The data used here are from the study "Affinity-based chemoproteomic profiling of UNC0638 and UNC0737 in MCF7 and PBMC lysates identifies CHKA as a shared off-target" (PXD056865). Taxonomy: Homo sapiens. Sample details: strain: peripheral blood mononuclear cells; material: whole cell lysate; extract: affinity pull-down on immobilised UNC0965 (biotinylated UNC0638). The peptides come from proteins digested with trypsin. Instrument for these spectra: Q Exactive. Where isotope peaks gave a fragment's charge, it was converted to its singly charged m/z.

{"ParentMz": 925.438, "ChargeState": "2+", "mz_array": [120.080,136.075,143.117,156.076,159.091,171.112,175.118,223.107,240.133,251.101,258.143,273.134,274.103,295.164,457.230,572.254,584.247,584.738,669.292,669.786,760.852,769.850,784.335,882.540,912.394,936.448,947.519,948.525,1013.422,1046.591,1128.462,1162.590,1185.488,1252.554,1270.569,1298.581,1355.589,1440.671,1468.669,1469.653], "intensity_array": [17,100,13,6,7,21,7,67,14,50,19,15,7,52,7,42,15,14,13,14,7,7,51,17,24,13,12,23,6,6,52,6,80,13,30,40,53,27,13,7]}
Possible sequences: {"NWRDPDQTDGLGLSYL": "99%"}
PTMs: none; Calculated mass: 1848.8642 Da; Backbone bonds with an ion: 10 of 15; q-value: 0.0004; From protein: Gelsolin (GSN, P06396); Position in protein: 395-410; Residues whose order the peaks leave open: N1-R3, P5-D6, T8-D9, Y15-L16
Annotated peaks: 136.075 is imm(Y) | 143.117 is int(GL-CO) | 159.091 is imm(W) | 171.112 is int(GL) | 223.107 is int(SY-CO) | 240.133 is int(GLS-H2O) | 251.101 is int(SY) | 258.143 is int(GLS) | 273.134 is a2 | 274.103 is int(TDG) | 295.164 is y2 | 457.230 is b3 | 572.254 is b4 | 584.247 is b10-H2O^2+ | 584.738 is b10-NH3^2+ | 669.292 is b12-H2O^2+ | 669.786 is b12-NH3^2+ | 769.850 is b14-NH3^2+ | 784.335 is b6 | 912.394 is b7 | 1128.462 is b9 | 1185.488 is b10 | 1270.569 is a11 | 1298.581 is b11 | 1355.589 is b12 | 1468.669 is b13